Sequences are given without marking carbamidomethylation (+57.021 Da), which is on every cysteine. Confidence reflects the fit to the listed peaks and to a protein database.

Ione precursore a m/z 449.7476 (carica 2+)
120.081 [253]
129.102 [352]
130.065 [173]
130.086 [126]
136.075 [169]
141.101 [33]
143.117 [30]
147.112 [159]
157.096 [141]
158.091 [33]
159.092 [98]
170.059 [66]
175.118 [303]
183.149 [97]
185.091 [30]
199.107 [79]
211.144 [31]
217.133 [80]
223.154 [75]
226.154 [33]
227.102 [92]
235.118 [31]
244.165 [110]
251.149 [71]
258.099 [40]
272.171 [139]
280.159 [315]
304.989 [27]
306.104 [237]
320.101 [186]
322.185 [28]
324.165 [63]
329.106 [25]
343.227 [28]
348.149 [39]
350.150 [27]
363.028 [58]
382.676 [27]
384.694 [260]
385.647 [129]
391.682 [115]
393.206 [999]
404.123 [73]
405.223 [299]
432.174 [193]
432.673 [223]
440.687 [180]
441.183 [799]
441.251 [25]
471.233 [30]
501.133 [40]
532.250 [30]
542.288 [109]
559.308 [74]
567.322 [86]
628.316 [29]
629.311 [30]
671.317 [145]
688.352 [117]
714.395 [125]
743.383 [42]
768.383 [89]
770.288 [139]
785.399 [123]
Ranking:
1. LPEMRPR (confidence 99%)
Formula: C38H67N13O10S; Monoisotopic mass: 897.4855 Da; Precursor error: -5.3 ppm; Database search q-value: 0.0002; Protein: Protein AAR2 homolog (Aar2, Q9D2V5); Residues: 195-201; Protein's organism: Mus musculus; Precursor neutral mass: 897.481 Da
Peak annotations:
158.09  y1-NH3
175.12  y1
183.15  a2
211.14  b2
272.17  y2
280.16  y4^2
384.69  y6-NH3^2
393.21  y6^2
471.23  b4
542.29  y4-NH3
559.31  y4
671.32  y5-NH3
688.35  y5
768.38  y6-NH3
785.40  y6

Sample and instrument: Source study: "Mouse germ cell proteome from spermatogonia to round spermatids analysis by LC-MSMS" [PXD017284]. The sample originates from Mus musculus. Proteomic profiling of mouse male germ cells isolated at nine sub-stages of spermatogenesis, from spermatogonia through meiosis to round spermatids. Each sample's peptides were split into five high-pH fractions and each fraction was analysed three times. Sample details: material: male germ cells; fraction: fraction 4. The protease here was trypsin. Spectra were acquired by HCD fragmentation; the instrument was Q Exactive HF.